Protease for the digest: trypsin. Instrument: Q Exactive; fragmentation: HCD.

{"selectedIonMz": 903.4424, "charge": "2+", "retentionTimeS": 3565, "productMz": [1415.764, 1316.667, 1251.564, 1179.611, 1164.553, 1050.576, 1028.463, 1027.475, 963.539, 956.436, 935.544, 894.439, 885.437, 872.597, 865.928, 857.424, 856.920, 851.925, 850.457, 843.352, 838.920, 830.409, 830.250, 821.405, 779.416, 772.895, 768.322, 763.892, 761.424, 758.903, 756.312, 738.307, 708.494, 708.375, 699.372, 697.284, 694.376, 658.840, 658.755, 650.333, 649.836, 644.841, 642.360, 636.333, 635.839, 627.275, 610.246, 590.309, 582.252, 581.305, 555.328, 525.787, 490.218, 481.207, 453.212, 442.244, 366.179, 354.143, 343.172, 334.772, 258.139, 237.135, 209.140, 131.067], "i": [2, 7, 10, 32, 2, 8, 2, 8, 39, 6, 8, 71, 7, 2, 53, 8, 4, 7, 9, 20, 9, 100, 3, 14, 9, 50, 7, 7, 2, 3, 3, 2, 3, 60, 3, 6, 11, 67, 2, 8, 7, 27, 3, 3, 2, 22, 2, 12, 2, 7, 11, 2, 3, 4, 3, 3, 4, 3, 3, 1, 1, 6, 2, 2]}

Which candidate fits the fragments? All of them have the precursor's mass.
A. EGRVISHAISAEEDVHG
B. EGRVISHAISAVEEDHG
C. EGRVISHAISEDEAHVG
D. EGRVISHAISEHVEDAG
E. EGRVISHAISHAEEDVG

Answer D: EGRVISHAISEHVEDAG. Counting the matched b and y ions gives 16 for A, 16 for B, 19 for C, 26 for D and 16 for E.

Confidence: almost certain
Marked peaks: 209.140 HV-CO internal; 237.135 HV internal; 343.172 b3; 354.143 SEH internal; 366.179 EHV internal; 442.244 b4; 453.212 SEHV internal; 481.207 HVED internal; 490.218 y5; 525.787 b10(2+); 555.328 b5; 581.305 b11-H2O(2+); 590.309 b11(2+); 627.275 y6; 642.360 b6; 649.836 b12-H2O(2+); 650.333 b12-NH3(2+); 658.840 b12(2+); 699.372 b13-H2O(2+); 708.375 b13(2+); 738.307 y7-H2O; 756.312 y7; 763.892 b14-H2O(2+); 772.895 b14(2+); 779.416 b7; 821.405 b15-H2O(2+); 830.409 b15(2+); 838.920 y16(2+); 843.352 y8; 850.457 b8; 856.920 b16-H2O(2+); 857.424 b16-NH3(2+); 865.928 b16(2+); 894.439 precursor-H2O(2+); 935.544 a9; 956.436 y9; 963.539 b9; 1027.475 y10; 1050.576 b10; 1179.611 b11; 1251.564 y12; 1316.667 b12; 1415.764 b13